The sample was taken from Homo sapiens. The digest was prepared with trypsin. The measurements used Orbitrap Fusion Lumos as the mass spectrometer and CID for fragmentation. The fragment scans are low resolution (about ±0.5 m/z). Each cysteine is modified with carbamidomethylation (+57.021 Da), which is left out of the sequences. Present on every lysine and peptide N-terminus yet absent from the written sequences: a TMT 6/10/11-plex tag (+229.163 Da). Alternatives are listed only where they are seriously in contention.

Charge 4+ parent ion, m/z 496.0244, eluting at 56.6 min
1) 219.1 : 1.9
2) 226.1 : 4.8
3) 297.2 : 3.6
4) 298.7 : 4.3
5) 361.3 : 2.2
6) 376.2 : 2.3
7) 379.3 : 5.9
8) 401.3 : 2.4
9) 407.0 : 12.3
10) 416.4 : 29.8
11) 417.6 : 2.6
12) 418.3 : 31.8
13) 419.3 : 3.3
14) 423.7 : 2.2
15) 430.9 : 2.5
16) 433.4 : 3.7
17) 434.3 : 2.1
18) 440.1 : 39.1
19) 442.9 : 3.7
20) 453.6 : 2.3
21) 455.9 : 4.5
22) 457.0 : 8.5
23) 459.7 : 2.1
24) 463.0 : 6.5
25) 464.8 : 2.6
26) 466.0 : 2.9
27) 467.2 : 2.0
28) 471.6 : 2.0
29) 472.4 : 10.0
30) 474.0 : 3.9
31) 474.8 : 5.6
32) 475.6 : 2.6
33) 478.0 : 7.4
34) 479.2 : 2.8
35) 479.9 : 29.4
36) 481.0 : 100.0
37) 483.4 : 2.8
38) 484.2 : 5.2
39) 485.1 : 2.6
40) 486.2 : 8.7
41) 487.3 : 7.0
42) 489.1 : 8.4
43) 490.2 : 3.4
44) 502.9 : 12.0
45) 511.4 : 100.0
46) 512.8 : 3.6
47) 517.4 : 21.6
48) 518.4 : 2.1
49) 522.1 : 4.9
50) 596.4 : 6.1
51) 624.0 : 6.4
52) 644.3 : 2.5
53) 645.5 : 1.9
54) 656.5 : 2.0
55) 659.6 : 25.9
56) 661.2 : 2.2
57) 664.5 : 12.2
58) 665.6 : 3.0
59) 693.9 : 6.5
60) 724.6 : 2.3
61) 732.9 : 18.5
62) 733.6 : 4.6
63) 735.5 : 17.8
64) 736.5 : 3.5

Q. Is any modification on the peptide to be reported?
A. No, there is none to report.

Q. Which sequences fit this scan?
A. TWRPNHPQAFVGSVR (confident)

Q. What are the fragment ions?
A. 361.3 -> y3; 416.4 -> b8^3; 418.3 -> y4; 419.3 -> y4+i; 440.1 -> b9^3; 481.0 -> y9^2; 489.1 -> y13^3 or b10^3; 511.4 -> b6^2; 517.4 -> y5 or b2; 656.5 -> b3-NH3; 659.6 -> b9^2; 664.5 -> y6; 665.6 -> y6+i; 732.9 -> b10^2 or y13^2; 735.5 -> y7; 736.5 -> y7+i

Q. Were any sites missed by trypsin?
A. Zero.

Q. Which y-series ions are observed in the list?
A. y3, y4, y6, y7 and y9.

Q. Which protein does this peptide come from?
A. Thyroid transcription factor 1-associated protein 26 (CCDC59, Q9P031), residues 36 to 50.

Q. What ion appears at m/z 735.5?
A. m/z 735.5 is assigned as y7, that is, the last 7 residues (AFVGSVR), charge 1+.